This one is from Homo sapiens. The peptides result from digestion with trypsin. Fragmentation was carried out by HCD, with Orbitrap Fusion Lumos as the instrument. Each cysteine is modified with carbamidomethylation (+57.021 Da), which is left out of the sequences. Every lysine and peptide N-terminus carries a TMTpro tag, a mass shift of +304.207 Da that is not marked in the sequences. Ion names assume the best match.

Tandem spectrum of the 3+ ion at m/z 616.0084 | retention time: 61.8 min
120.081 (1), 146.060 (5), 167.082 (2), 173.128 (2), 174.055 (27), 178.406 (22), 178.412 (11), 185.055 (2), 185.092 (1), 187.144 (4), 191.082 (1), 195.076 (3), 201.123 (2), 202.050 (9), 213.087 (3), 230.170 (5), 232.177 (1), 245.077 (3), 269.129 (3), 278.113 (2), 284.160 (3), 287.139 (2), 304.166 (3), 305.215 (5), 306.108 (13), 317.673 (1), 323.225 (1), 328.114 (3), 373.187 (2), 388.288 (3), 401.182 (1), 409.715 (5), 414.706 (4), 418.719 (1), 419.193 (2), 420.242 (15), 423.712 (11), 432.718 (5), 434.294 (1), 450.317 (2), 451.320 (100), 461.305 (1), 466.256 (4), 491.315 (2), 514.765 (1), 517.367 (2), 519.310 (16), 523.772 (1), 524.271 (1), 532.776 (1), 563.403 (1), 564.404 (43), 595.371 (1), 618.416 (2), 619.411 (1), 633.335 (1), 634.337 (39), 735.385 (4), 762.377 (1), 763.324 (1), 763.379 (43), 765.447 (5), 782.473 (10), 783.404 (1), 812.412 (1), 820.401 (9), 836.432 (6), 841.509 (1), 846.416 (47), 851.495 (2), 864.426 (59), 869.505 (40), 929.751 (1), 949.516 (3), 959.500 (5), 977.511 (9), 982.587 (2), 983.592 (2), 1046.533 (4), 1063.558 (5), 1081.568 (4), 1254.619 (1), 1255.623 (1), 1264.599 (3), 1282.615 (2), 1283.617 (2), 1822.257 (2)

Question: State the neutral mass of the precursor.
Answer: It is 1845.003 Da, since (m/z − 1.00728) × 3 gives that value.

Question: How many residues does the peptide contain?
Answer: Residue count: 10.

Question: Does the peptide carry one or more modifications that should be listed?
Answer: Yes, list dioxidation on W8.

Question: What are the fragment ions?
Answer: 173.128 is IS-CO internal, 201.123 is IS internal, 245.077 is DE internal, 278.113 is SW[Dioxidation]-CO internal, 305.215 is tag ion, 306.108 is SW[Dioxidation] internal, 401.182 is ISW[Dioxidation]-H2O internal, 419.193 is ISW[Dioxidation] internal, 420.242 is b1, 434.294 is y1-NH3, 451.320 is y1, 491.315 is a2, 519.310 is b2, 564.404 is y2, 634.337 is b3, 735.385 is a4, 763.379 is b4, 765.447 is y3-NH3, 782.473 is y3, 836.432 is a5, 846.416 is b5-H2O, 851.495 is y4-H2O, 864.426 is b5, 869.505 is y4, 949.516 is a6, 959.500 is b6-H2O, 977.511 is b6, 982.587 is y5, 1046.533 is b7-H2O, 1254.619 is a8, 1255.623 is a8 isotope, 1264.599 is b8-H2O, 1282.615 is b8, 1283.617 is b8 isotope

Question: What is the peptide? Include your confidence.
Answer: DVDETISW[Dioxidation]IK, probability 0.90

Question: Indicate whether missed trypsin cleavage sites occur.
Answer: Zero missed sites.

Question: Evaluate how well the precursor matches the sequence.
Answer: With a calculated m/z of 616.0078, the error comes to +0.9 ppm.

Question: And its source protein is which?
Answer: Spectrin alpha chain, non-erythrocytic 1 (SPTAN1, Q13813), residues 263 to 272.